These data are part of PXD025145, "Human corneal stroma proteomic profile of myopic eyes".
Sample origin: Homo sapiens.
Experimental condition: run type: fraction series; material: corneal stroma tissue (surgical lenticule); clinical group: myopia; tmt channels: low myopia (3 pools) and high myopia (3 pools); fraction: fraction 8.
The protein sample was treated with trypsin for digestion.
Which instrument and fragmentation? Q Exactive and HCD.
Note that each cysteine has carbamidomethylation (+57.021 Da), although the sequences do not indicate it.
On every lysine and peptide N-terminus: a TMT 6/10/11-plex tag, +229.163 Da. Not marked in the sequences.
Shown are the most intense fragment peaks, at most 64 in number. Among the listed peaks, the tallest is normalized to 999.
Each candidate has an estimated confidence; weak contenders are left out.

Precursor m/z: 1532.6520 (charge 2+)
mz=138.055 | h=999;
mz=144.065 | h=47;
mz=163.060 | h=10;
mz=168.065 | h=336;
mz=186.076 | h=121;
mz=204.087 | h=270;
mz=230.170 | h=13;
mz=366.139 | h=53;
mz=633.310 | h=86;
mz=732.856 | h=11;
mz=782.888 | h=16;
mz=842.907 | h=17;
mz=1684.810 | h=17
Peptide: unidentified
Measured neutral mass: 3063.289 Da